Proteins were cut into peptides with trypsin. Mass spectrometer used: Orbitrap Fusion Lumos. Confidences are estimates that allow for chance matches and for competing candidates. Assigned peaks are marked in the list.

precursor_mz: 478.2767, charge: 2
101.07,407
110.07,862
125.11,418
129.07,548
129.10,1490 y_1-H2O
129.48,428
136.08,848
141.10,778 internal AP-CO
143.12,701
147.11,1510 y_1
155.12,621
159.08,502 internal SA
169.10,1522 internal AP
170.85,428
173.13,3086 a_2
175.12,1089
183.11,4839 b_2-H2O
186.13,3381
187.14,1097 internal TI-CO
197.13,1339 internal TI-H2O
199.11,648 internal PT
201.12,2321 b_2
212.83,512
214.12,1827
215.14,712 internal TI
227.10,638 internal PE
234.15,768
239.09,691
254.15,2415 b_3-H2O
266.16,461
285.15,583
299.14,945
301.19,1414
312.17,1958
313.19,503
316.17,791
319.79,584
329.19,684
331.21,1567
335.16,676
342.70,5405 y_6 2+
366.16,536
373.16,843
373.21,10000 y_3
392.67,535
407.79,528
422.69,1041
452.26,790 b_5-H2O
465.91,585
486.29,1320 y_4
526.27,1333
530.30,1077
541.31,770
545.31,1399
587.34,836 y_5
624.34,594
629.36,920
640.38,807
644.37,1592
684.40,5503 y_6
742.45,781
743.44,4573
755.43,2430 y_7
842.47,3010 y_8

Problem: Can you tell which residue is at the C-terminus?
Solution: K = lysine.

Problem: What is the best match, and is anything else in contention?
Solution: LSAPTIPEK
Confidence: confident
Runners-up: -

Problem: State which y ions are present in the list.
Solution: y1, y3, y4, y5, y6, y7 and y8.